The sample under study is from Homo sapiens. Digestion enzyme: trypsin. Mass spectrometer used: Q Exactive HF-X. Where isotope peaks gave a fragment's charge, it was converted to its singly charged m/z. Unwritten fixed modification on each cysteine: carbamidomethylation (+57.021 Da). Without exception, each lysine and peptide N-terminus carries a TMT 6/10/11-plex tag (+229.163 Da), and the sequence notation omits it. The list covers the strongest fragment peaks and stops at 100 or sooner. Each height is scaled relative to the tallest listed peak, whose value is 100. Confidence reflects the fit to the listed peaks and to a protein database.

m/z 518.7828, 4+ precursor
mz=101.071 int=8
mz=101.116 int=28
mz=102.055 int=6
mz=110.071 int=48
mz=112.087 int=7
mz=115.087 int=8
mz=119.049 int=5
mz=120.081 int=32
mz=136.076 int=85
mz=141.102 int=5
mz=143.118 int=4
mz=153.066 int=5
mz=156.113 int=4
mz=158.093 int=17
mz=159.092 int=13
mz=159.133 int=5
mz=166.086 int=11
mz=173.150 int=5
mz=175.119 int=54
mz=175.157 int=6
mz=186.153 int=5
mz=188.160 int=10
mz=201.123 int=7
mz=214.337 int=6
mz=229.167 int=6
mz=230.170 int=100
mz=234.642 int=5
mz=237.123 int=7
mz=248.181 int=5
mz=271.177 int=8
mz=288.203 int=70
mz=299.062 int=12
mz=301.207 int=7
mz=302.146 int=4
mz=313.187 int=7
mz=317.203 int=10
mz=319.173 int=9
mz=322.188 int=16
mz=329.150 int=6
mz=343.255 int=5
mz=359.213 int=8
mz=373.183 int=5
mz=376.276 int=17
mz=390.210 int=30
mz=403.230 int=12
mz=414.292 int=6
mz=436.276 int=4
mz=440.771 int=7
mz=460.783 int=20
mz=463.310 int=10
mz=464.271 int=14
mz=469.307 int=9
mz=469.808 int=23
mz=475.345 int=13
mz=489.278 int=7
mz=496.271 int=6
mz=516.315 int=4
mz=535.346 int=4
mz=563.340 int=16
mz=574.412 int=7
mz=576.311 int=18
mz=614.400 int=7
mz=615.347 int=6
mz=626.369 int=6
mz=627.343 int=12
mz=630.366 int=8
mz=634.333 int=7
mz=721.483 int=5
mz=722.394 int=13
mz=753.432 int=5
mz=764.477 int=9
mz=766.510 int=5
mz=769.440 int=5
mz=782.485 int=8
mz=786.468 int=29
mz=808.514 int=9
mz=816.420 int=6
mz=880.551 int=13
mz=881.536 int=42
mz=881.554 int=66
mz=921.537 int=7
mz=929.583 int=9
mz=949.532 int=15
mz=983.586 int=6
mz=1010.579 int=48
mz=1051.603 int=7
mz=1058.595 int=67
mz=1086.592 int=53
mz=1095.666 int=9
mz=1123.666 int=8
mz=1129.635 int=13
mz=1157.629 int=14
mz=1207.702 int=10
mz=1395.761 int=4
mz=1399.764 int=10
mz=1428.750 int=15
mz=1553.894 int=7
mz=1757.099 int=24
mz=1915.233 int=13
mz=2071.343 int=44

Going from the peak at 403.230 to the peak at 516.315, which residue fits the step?
Observed difference: 113.085. Matching residue: leucine or isoleucine (L/I). Residue mass: 113.084.

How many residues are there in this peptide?
The peptide has 16 residues.

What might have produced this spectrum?
1) ALTDRYHAVGDQLDLR: 99%

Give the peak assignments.
230.170 [whole tag], 136.076 [immonium Y], 288.203 [y2], 1058.595 [a7], 175.119 [y1], 1086.592 [b7], 110.071 [immonium H], 786.468 [b5], 158.093 [y1-17], 949.532 [b6], 1428.750 [b11], 1157.629 [b8], 1129.635 [a8], 403.230 [y3], 627.343 [y5-17], 271.177 [y2-17], 630.366 [b4], 101.071 [immonium Q], 301.207 [b1], 921.537 [a6], 112.087 [immonium R-17], 816.420 [y7], 414.292 [b2], 626.369 [y5-18], 373.183 [int(TDR)], 769.440 [b5-17], 516.315 [y4]

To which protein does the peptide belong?
Envoplakin (EVPL, Q92817), residues 726 to 741.

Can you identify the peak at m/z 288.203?
That's y2 at m/z 288.203, in other words the last 2 residues (LR), charge 1+.

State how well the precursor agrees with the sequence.
Since the calculated m/z is 518.7826, the error works out to +0.4 ppm.

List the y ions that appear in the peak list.
y1, y2, y3, y4 and y7.